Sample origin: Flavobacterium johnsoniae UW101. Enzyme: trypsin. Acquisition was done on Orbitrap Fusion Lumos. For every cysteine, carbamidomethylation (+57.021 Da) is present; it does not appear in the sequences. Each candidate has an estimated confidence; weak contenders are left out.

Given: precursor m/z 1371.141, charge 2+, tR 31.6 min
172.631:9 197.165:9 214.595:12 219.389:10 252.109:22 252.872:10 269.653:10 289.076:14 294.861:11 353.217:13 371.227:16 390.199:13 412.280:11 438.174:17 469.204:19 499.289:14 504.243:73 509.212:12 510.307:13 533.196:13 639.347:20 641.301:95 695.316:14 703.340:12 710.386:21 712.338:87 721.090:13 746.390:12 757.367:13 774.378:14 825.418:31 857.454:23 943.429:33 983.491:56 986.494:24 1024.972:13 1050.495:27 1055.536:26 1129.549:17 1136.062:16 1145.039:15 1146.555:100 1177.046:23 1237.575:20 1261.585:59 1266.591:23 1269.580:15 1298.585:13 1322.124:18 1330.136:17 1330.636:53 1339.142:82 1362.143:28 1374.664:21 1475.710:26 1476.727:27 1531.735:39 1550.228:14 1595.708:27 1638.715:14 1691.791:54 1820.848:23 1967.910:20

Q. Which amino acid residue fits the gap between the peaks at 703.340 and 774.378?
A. For a gap of 71.038, the match is alanine (A), with residue mass 71.037.

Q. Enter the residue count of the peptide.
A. Peptide length = 26 residues.

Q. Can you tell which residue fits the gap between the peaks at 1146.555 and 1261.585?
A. Gap: 115.030 | Match: aspartate (D) | Residue mass: 115.027

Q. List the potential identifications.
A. KIEGAGM[Oxidation]AFESETIDYGTIAHNADGK
How sure: near certain
Runners-up: none close

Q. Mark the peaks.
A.
HN internal: 252.109
b3-H2O: 353.217
b3: 371.227
y4: 390.199
HNAD internal: 438.174
b5: 499.289
y5: 504.243
b7-CH4SO: 639.347
y6: 641.301
y7-NH3: 695.316
b7: 703.340
b8-CH4SO: 710.386
y7: 712.338
a8: 746.390
b8-NH3: 757.367
b8: 774.378
y8: 825.418
b9-CH4SO: 857.454
y10: 983.491
b10-CH4SO: 986.494
b10: 1050.495
y11: 1146.555
y12: 1261.585
b24++: 1269.580
y25-NH3++: 1298.585
parent-CH4SO++: 1339.142
parent-H2O++: 1362.143
y13: 1374.664
y14: 1475.710
b15-CH4SO: 1531.735
b15: 1595.708
y16: 1691.791
y17: 1820.848
y18: 1967.910

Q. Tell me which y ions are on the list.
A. y4, y5, y6, y7, y8, y10, y11, y12, y13, y14, y16, y17 and y18.

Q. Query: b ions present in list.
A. b3, b5, b7, b8, b10, b15 and b24.

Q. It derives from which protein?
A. DUF1573 domain-containing protein (Fjoh_1722, A5FJ62), residues 35 to 60.